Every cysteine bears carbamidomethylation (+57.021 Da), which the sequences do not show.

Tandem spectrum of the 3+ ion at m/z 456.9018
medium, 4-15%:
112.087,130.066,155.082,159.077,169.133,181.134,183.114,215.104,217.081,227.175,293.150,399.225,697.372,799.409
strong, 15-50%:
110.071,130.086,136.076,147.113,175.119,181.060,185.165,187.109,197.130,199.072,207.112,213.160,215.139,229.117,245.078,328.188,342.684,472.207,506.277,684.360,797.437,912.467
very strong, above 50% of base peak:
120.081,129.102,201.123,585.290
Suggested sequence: EDLVDLVLCHR 99%
Modified residues: only the fixed ones
Formula: C58H97N17O19S
Calculated mass: 1367.6867 Da
Backbone bonds with an ion: 8 of 10
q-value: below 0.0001
Protein: E3 ubiquitin-protein ligase RNF34 (Rnf34, Q99KR6)
Taxon: Mus musculus
Measured neutral mass: 1367.684 Da
Peak identities:
- 110.071: imm(H)
- 112.087: imm(R-NH3)
- 175.119: y1+
- 217.081: a2+
- 245.078: b2+
- 293.150: y4++
- 328.188: internal DLV
- 342.684: y5++
- 399.225: y6++
- 472.207: y3+
- 506.277: y8++
- 585.290: y4+
- 684.360: y5+
- 797.437: y6+
- 912.467: y7+

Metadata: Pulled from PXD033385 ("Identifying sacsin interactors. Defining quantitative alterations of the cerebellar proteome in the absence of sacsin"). Species in the dataset: Homo sapiens and Mus musculus. The sample: strain: C57BL/6; material: cerebellum; genotype: wild type; extract: whole tissue lysate (8 M urea); method: Orbitrap Exploris 480. Digestion enzyme: trypsin. The fragments were produced by HCD.